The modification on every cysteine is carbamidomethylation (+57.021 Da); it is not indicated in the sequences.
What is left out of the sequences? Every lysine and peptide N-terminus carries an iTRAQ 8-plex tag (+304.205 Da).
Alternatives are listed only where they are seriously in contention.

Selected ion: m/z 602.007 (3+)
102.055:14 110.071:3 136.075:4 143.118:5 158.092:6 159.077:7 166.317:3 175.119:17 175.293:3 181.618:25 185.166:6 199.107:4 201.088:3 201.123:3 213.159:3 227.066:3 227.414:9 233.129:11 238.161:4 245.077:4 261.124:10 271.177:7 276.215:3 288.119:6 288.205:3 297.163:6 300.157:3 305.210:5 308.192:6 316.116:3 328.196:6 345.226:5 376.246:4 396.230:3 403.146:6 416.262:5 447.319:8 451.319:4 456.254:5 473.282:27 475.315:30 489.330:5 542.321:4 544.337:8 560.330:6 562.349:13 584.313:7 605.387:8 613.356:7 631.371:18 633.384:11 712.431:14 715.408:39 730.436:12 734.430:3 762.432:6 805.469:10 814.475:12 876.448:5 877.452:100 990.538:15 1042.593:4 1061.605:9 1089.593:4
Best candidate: unassigned
Precursor neutral mass: 1802.999 Da

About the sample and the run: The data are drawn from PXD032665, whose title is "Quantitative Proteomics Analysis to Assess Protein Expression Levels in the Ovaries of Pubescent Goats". Organism of origin: Capra hircus. Sample conditions: strain: Anhui white goat; material: ovary; itraq mix: prepubertal and pubertal ovaries. Digestion protease: trypsin. Acquired on Q Exactive HF.